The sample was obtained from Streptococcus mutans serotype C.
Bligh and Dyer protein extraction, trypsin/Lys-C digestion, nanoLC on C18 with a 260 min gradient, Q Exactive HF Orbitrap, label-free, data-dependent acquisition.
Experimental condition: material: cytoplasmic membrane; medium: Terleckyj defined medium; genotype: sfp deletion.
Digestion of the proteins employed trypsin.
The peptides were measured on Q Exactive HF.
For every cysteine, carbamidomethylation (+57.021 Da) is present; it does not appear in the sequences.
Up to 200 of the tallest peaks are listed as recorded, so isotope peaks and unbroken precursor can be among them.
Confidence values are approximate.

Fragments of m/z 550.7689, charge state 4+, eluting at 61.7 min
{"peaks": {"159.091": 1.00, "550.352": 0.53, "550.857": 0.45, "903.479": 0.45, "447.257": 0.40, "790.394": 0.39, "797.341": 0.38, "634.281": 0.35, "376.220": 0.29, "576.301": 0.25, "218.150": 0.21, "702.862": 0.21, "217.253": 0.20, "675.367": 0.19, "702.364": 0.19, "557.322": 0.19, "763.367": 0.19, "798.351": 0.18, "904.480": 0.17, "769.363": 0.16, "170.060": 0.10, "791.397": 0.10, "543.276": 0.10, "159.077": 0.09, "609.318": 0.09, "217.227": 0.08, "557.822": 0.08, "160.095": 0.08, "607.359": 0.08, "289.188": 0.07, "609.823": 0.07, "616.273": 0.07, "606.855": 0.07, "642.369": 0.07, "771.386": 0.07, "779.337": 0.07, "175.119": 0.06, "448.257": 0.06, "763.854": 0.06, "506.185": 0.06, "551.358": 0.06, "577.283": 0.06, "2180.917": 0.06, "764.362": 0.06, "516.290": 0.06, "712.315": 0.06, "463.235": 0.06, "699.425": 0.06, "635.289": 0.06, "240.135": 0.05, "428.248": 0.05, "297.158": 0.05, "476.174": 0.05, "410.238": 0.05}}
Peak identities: [(218.15, "y2"), (289.19, "y3"), (376.22, "y4"), (447.26, "y5"), (576.30, "y6"), (675.37, "y7"), (790.39, "y8"), (903.48, "y9"), (516.29, "y10^2+"), (609.32, "y12^2+"), (702.36, "y13^2+"), (634.28, "b6"), (797.34, "b7"), (616.27, "b6-H2O"), (779.34, "b7-H2O"), (159.08, "AS internal"), (428.25, "GEKL internal"), (159.09, "W immonium"), (160.10, "W immonium 13C"), (448.26, "y5 13C"), (609.82, "y12^2+ 13C"), (635.29, "b6 13C"), (702.86, "y13^2+ 13C"), (791.40, "y8 13C"), (798.35, "b7 13C"), (904.48, "y9 13C")]
Interpretation: KFGEDGYWGEKLDVEASAAK (near certain, 99%)
Molecular formula: C99H146N24O33; Calculated monoisotopic mass: 2199.0484 Da; Error: -0.9 ppm; Backbone bonds with an ion: 12 of 19; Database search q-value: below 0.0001; Protein: Pyruvate kinase (pyk, A0AAX1K3G1); Residues: 22-41; Taxon: Streptococcus mutans; Order taken from the database: K1-G6, G9-E10, A19-K20